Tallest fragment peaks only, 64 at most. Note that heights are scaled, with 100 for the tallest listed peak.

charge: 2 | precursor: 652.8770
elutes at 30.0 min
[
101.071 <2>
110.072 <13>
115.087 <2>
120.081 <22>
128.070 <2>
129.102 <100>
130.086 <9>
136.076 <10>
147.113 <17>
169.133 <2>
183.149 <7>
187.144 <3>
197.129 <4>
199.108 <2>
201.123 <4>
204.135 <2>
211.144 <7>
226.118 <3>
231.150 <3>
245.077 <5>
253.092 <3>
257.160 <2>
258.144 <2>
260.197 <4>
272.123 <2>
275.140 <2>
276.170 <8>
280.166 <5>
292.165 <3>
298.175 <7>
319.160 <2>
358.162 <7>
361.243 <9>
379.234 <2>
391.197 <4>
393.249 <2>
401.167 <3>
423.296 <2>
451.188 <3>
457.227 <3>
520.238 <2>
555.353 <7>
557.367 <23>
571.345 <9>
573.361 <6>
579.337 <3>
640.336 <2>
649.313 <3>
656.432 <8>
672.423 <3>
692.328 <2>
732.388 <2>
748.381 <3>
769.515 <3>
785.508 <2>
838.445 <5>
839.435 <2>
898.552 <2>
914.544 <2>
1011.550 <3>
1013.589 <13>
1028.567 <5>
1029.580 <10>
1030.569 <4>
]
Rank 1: FKDEIVP[Oxidation]VTIK (confidence 0.45)
Peak identities:
| m/z | ion |
|---|---|
| 147.113 | y1 +K |
| 260.197 | y2 +I |
| 361.243 | y3 +T |
| 573.361 | y5 +P[Oxidation]V |
| 672.423 | y6 +V |
| 785.508 | y7 +I |
| 914.544 | y8 +E |
| 1029.580 | y9 +D |
| 579.337 | y10 2+ +K |
| 276.170 | b2 +FK |
| 391.197 | b3 +D |
| 520.238 | b4 +E |
| 732.388 | b6 +IV |
| 129.102 | y1-H2O |
| 130.086 | y1-NH3 |
| 555.353 | y5-H2O |
| 358.162 | internal DEI |
| 457.227 | internal DEIV |
| 120.081 | Imm-F |

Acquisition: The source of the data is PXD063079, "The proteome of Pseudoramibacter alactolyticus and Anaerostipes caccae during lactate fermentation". The study's record names Anaerostipes caccae and Pseudoramibacter alactolyticus. Sample details: material: cells; time: mid-exponential phase. Digestion of the proteins employed trypsin. MS2 spectra: HCD, acquired on Q Exactive.